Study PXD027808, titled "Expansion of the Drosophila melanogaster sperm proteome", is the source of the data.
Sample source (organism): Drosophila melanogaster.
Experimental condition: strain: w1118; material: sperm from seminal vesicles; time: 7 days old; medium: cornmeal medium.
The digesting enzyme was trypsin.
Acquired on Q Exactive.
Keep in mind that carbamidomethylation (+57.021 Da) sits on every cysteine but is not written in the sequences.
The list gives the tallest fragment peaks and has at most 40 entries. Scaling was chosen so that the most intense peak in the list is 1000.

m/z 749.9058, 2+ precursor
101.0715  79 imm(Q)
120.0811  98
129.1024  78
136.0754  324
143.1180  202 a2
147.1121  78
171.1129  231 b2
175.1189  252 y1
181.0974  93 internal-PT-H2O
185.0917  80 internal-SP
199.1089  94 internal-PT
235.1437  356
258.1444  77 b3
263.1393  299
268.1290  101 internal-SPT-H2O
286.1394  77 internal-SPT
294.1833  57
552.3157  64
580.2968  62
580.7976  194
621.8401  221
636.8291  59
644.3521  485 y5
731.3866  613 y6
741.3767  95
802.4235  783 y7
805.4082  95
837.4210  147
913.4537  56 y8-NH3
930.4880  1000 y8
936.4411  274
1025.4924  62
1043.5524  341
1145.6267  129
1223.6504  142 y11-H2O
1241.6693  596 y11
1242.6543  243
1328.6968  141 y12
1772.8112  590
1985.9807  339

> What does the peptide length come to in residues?
Length: 14 residues.

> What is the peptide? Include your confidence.
GISPTLQASPQLMR
Match confidence: 0.99
Lower-ranked matches: none found

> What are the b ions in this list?
b2 and b3.

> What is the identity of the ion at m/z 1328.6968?
mz=1328.6968; ion=y12; description=the last 12 residues (SPTLQASPQLMR), charge 1+

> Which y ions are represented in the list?
y1, y5, y6, y7, y8, y11 and y12.